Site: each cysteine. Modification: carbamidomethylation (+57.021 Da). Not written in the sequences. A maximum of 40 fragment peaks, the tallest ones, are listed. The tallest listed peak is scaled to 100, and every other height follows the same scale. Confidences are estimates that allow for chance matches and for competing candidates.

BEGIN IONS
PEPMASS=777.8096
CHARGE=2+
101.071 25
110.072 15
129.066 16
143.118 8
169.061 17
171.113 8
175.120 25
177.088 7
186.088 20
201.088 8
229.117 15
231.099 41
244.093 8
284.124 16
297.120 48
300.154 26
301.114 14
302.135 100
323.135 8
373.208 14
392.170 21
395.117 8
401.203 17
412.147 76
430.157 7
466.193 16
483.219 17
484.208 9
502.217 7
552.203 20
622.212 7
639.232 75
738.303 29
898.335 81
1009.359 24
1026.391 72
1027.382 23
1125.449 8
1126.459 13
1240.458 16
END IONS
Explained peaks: 175.120: y1 +R | 392.170: y3 +GC | 552.203: y4 +C | 639.232: y5 +S | 738.303: y6 +V | 898.335: y7 +C | 1026.391: y8 +Q | 1125.449: y9 +V | 430.157: b4 | 622.212: y5-NH3 | 1009.359: y8-NH3 | 169.061: b2-H2O | 297.120: b3-H2O | 412.147: b4-H2O | 186.088: int GQ | 244.093: int QD | 301.114: int GQD | 101.071: imm. Q
Shortlist:
#1 EGQDVQCVSCGCR (0.99)
Mods: only the fixed ones | Molecular formula: C57H95N21O24S3 | Calculated mass: 1553.6021 Da | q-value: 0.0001 | From protein: Cell cycle control protein cwf14 (NCU00417, Q7RYP5) | Taxon: Neurospora crassa

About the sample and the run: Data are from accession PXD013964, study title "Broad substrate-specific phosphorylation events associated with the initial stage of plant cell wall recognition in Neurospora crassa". Organism: Neurospora crassa. Sample conditions: strain: FGSC 2489; genotype: wild type; medium: Vogel's salts, pre-grown on 2% sucrose; treatment: cellobiose; dose: 0.5%; time: 2 minute. Enzyme used for proteolysis: trypsin. Instrument | Q Exactive.